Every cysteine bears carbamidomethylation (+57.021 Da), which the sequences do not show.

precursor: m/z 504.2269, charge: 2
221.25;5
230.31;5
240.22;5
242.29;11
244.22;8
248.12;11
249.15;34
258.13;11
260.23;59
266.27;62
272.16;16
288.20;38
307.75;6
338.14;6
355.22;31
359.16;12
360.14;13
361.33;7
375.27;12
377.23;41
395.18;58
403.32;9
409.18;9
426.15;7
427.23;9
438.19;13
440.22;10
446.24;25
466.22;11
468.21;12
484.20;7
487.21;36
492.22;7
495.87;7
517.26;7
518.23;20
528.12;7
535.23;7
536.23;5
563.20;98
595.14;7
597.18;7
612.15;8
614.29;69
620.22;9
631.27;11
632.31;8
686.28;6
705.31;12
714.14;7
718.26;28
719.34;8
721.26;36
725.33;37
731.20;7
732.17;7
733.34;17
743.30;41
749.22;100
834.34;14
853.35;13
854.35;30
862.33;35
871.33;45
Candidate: ECSLDDIR
How sure: confident, 99%
Also possible: none
Mods: only the fixed ones; Elemental formula: C39H66N12O17S; Error: +0.3 ppm; Backbone bonds with an ion: 5 of 7; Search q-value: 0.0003; Source protein: Galactokinase (galK, P39574); Organism: Bacillus subtilis; Order not fixed by the main ion series: E1-C2, I7-R8
Peaks accounted for:
b2-H2O: 272.16
y2: 288.20
b3-H2O: 359.16
b3: 377.23
y3: 403.32
y4: 518.23
y5: 631.27
y6: 718.26
y6 13C: 719.34

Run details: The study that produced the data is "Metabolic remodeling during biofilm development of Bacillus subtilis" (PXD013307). The sample was obtained from Bacillus subtilis subsp. subtilis NCIB 3610 = ATCC 6051 = DSM 10. Recorded for this sample: strain: NCIB 3610; material: pellicle biofilm cells; time: 28 h. Protease for the digest: trypsin. Fragmentation was carried out by HCD. Fragment masses are of low resolution, good to about 0.5 m/z.